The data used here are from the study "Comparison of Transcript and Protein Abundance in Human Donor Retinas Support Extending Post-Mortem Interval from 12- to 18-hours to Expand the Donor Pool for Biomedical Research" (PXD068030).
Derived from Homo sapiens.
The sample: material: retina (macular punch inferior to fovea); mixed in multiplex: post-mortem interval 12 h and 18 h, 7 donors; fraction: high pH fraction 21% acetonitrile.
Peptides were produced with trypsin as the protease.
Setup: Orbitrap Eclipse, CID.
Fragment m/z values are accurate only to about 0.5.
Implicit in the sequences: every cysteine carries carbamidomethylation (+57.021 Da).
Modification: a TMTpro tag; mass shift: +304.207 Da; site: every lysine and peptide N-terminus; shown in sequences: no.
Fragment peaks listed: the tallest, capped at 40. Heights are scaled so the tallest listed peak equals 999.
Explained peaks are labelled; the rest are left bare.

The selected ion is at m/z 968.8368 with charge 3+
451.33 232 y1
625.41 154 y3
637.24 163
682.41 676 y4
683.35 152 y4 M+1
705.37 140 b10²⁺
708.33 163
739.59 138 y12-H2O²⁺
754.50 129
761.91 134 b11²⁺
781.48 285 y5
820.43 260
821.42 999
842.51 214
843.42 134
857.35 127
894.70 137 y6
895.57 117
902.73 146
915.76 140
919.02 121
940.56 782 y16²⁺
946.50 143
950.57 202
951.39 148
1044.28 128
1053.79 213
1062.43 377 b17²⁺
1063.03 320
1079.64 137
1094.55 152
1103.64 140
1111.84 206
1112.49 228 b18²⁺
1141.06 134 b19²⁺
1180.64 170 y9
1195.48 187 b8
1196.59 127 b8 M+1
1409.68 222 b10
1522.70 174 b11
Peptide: YGELEEGIDVLDSDGNLVGSSK 0.90
Elemental formula: C113[13C]14H204N26[15N]4O46
Monoisotopic mass: 2903.4897 Da
Error: -0.4 ppm
Intensity explained: 50%
Bond coverage: 10 of 21
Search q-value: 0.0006
Protein: Sideroflexin-5 (SFXN5, Q8TD22)
Measured neutral mass: 2903.489 Da
Residues whose order the peaks leave open: Y1-E6, G7-I8, D9-V10, D12-S13, D14-N16